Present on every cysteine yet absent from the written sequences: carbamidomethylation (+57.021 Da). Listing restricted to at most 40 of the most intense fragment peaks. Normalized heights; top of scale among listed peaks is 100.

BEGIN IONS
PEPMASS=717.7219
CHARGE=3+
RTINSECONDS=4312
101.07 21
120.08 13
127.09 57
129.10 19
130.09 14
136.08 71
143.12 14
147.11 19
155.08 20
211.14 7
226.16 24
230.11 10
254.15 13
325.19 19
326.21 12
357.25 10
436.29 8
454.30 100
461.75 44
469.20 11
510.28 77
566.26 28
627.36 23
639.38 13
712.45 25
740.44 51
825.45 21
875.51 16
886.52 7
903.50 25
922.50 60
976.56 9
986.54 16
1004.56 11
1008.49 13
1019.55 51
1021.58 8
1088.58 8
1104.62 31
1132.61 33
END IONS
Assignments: 147.11 -> y1 +K, 357.25 -> y3 +PI, 454.30 -> y4 +P, 639.38 -> y6 +GQ, 825.45 -> y8 +GE, 922.50 -> y9 +P, 461.75 -> y9 2+, 1019.55 -> y10 +P, 510.28 -> y10 2+, 627.36 -> b6, 740.44 -> b7 +L, 903.50 -> b8 +Y, 1004.56 -> b9 +T, 1132.61 -> b10 +Q, 129.10 -> y1-H2O, 130.09 -> y1-NH3, 436.29 -> y4-H2O, 254.15 -> b3-H2O, 986.54 -> b9-H2O, 143.12 -> a2, 712.45 -> a7, 875.51 -> a8, 976.56 -> a9, 1104.62 -> a10, 127.09 -> internal PG-CO, 155.08 -> internal PG, 211.14 -> internal PI, 230.11 -> internal TQ, 469.20 -> internal PGEGQ, 566.26 -> internal PPGEGQ, 101.07 -> imm Q, 136.08 -> imm Y
Ranking: {"GITRAQLYTQPPGEGQPPIK": "99%"}
PTMs: none; Formula: C96H155N27O29; Monoisotopic mass: 2150.1484 Da; Error: -2.1 ppm; Intensity explained: 90%; Bonds covered: 11 of 19; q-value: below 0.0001; Protein's organism: Mus musculus

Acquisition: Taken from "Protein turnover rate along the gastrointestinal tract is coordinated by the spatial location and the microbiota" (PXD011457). The sample analysed here came from Mus musculus. Conditions of this sample: fraction: SAX fraction pH 11. The protease used was trypsin. Which fragmentation method? HCD.